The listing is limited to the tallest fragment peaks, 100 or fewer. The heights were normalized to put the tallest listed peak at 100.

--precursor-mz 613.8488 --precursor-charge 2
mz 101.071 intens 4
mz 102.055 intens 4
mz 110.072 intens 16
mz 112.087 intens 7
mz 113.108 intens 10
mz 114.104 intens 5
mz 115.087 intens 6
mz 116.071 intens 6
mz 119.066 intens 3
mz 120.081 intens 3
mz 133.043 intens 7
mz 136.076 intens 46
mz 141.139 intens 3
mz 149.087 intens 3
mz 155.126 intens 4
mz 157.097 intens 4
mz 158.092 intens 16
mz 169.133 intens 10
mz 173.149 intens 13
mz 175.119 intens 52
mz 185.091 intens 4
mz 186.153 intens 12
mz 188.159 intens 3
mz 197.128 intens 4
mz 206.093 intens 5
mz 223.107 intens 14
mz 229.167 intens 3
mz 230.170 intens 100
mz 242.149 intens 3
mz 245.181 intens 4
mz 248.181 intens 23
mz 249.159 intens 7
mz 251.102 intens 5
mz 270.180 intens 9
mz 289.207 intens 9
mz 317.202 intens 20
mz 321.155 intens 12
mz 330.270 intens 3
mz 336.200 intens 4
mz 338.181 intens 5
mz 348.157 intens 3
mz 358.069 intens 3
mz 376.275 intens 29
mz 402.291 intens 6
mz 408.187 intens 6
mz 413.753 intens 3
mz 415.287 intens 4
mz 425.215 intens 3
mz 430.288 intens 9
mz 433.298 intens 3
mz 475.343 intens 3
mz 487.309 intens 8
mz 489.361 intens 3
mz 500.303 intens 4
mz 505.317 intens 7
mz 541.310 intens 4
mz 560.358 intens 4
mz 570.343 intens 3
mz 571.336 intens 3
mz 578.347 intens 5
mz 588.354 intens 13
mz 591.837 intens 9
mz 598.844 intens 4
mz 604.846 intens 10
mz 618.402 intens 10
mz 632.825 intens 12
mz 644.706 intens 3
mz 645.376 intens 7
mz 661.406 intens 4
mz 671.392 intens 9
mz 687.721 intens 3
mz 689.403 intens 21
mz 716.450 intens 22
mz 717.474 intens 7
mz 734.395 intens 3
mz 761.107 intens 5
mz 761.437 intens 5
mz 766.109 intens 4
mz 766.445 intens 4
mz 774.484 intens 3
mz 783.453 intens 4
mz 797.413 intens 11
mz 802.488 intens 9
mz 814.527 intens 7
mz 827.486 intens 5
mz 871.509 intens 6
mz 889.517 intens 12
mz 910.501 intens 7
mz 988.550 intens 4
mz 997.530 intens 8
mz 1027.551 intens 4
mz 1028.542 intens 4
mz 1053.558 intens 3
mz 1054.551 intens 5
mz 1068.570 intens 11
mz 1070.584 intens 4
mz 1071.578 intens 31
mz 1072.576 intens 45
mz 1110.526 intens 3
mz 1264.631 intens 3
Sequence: [TMT6plex]-SIGTTLSYR - 99%
Modifications: a TMT 6/10/11-plex tag on the N-terminus
Elemental formula: C51[13C]4H92N13[15N]O17
Explained intensity: 44%
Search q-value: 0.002
Precursor neutral mass: 1225.683 Da
Order not fixed by the main ion series: none
Ions assigned: y1 at 175.12 | y2 at 338.18 | y3 at 425.22 | y7 at 797.41 | y8 at 910.50 | b1 at 317.20 | b2 at 430.29 | b3 at 487.31 | b4 at 588.35 | b5 at 689.40 | b6 at 802.49 | b7 at 889.52 | y1-NH3 at 158.09 | y2-NH3 at 321.16 | y3-NH3 at 408.19 | b4-H2O at 570.34 | b5-H2O at 671.39 | b7-H2O at 871.51 | a1 at 289.21 | a2 at 402.29 | a4 at 560.36 | a5 at 661.41 | precursor-H2O 2+ at 604.85 | imm(R-NH3) at 112.09 | imm(Y) at 136.08 | intact tag at 230.17

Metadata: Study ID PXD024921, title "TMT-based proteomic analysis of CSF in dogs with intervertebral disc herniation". Sample: Canis lupus familiaris. The sample: material: cerebrospinal fluid; multiplexed groups: intervertebral disc herniation and healthy control, with pooled internal standard. Digestion enzyme: trypsin. Note that the instrument was Q Exactive Plus.